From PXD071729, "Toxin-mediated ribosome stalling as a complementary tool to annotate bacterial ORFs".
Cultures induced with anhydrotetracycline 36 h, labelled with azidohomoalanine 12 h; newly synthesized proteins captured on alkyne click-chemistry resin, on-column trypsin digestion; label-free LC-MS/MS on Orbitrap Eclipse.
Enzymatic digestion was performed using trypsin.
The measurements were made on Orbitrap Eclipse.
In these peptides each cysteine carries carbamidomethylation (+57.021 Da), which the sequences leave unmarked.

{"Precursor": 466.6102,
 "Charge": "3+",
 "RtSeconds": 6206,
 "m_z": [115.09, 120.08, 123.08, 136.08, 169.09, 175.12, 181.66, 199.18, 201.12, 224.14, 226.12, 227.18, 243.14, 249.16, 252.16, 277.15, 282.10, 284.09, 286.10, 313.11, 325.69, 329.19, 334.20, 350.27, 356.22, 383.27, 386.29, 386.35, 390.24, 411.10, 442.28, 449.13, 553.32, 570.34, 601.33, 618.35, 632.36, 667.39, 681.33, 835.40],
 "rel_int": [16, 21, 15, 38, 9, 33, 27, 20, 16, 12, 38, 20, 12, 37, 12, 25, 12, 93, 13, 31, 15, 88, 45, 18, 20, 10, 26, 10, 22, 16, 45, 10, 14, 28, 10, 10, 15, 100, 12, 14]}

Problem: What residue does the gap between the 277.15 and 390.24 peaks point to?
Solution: Here the gap is 113.09, a match for leucine or isoleucine (L/I) with its residue mass of 113.08.

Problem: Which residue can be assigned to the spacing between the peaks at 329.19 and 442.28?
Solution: Gap: 113.09 | Match: leucine or isoleucine (L/I) | Residue mass: 113.08

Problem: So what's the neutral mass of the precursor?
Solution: 1396.809 Da, i.e. (m/z − 1.00728) × 3.

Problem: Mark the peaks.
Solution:
667.39 y6
329.19 y3
442.28 y4
334.20 y6++
136.08 Y immonium
226.12 internal PQ
249.16 a2
175.12 y1
570.34 y5
277.15 b2
390.24 b3
199.18 internal LL-CO
227.18 internal LL
356.22 internal LLE
325.69 y6-NH3++
553.32 y5-NH3
243.14 internal LE

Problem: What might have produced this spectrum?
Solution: YLLLEVPQLPGR (confident)

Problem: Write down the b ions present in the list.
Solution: b2 and b3.

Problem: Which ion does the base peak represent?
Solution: The signal at m/z 667.39 corresponds to y6, namely the last 6 residues (PQLPGR), charge 1+.

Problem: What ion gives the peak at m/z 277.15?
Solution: At m/z 277.15: b2, corresponding to the first 2 residues (YL), charge 1+.